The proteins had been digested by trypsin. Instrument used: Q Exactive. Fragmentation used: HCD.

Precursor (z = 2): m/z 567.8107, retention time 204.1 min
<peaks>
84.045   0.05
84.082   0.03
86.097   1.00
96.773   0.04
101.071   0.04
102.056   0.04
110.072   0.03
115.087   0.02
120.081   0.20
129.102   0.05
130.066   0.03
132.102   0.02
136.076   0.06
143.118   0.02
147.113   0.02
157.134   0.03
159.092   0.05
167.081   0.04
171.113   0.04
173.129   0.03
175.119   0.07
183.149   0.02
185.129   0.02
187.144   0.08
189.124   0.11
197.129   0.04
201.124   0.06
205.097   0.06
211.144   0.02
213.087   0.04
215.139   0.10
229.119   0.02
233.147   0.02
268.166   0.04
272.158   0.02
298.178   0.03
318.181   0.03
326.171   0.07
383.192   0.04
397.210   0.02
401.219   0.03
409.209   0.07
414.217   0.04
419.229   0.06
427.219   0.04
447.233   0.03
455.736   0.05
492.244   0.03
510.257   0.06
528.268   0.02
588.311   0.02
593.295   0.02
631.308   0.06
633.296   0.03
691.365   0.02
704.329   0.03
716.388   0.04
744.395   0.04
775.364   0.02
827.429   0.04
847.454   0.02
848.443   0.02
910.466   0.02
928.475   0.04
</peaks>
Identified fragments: 189.12 [y2], 716.39 [y7], 205.10 [b2], 318.18 [b3], 419.23 [b4], 631.31 [b6], 744.40 [b7], 171.11 [y2-H2O], 272.16 [y3-H2O], 401.22 [b4-H2O], 827.43 [b8-H2O], 928.48 [b9-H2O], 187.14 [internal IT-CO], 197.13 [internal IT-H2O], 201.12 [internal DL-CO], 213.09 [internal PD], 215.14 [internal IT], 229.12 [internal DL], 326.17 [internal PDL], 427.22 [internal ITPD], 528.27 [internal PDLTT], 86.10 [immonium L/I], 120.08 [immonium F]
Proposed peptide: FGITPDLTTLG
Conf.: 99%
Formula: C52H83N11O17; Calculated monoisotopic mass: 1133.5968 Da; Matched intensity: 62%; Bonds covered: 6 of 10; Precursor neutral mass: 1133.607 Da; Stretches of unproven order: F1-G2, P5-D6, L10-G11